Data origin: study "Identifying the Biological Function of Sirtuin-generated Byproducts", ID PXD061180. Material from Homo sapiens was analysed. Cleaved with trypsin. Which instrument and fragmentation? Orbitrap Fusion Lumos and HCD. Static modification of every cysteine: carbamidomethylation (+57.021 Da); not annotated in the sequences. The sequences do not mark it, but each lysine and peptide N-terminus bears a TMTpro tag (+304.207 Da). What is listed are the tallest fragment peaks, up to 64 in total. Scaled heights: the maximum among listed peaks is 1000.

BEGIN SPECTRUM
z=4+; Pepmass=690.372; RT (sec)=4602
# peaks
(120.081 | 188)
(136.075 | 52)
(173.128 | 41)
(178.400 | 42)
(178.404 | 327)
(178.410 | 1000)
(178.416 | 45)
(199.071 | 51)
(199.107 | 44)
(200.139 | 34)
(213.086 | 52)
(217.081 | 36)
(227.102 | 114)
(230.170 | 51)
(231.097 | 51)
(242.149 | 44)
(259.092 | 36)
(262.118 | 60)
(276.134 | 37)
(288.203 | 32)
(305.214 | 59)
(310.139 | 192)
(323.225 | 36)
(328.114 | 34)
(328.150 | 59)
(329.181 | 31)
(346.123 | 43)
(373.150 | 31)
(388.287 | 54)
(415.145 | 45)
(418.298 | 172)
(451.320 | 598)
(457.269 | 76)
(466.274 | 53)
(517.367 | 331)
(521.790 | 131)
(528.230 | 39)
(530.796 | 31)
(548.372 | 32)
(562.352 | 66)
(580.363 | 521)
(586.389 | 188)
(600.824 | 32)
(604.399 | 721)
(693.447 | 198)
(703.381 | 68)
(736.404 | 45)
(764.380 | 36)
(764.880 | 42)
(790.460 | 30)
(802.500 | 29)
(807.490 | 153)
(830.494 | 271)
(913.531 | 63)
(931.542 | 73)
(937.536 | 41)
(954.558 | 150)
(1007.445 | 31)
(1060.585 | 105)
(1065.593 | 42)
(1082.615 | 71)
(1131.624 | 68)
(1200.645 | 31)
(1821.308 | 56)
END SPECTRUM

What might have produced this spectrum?
LVSPETEASEESLQFNLEK
Posterior probability: 99%

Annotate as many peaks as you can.
604.399 b3+ | 451.320 y1+ | 580.363 y2+ | 517.367 b2+ | 830.494 b5+ | 693.447 y3+ | 310.139 PET-H2O internal | 120.081 imm. F | 586.389 b3-H2O+ | 418.298 b1+ | 807.490 y4+ | 954.558 y5+ | 227.102 PE internal | 1060.585 b7+ | 931.542 b6+ | 1082.615 y6+ | 1131.624 b8+ | 562.352 y2-H2O+ | 913.531 b6-H2O+ | 262.118 FN internal | 305.214 tag ion | 328.150 PET internal | 213.086 ET-H2O internal | 199.071 SE-H2O internal | 231.097 ET internal | 242.149 LQ internal | 199.107 PE-CO internal | 346.123 SEE internal | 1065.593 y6-NH3+ | 937.536 y5-NH3+ | 528.230 PETEA internal | 276.134 QF internal | 259.092 EE internal | 217.081 SE internal | 328.114 SEE-H2O internal | 329.181 SLQ internal | 1200.645 b9-H2O+ | 790.460 y4-NH3+ | 802.500 a5+